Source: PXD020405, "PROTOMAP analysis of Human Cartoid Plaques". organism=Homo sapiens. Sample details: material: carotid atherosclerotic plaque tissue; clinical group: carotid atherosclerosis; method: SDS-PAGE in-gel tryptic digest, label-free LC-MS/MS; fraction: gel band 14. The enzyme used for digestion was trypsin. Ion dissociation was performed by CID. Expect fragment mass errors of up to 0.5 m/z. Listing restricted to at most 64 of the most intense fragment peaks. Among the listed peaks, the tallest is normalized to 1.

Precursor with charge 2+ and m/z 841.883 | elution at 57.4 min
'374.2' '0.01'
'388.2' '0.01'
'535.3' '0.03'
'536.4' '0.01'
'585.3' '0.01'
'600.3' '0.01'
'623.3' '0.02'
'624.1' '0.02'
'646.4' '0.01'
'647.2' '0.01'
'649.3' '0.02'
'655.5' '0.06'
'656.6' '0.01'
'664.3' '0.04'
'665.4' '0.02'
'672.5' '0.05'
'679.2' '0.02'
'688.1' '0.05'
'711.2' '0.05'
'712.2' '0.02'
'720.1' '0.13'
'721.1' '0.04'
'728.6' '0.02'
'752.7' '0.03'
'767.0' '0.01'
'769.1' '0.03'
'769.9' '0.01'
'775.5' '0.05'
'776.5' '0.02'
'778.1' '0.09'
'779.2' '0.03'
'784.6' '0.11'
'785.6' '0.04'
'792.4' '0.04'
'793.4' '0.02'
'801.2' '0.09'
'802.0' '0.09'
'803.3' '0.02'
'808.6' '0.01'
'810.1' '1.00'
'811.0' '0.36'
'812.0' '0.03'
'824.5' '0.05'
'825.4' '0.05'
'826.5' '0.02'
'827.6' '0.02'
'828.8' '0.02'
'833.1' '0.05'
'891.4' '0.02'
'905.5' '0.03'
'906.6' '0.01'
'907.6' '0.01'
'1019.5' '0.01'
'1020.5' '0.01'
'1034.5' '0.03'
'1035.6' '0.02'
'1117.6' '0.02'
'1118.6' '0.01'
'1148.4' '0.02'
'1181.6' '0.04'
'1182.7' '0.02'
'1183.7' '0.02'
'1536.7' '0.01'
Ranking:
  DEEKM[Oxidation]ELQEM[Oxidation]QLK (prob. 50%)
  DEEKM[Oxidation]EIQEM[Oxidation]QLK (prob. 50%)
Measured neutral mass: 1681.751 Da
Explained peaks for the leading candidate:
720.1  y11++
784.6  y12++
778.1  b6
655.5  y10++
664.3  y5
1181.6  y9
792.4  y6
1034.5  y8
779.2  b6 iso1
905.5  y7
535.3  y4
1182.7  y9 iso1
1148.4  b9
1035.6  y8 iso1
649.3  b5
891.4  b7
665.4  y5 iso1
906.6  y7 iso1
388.2  y3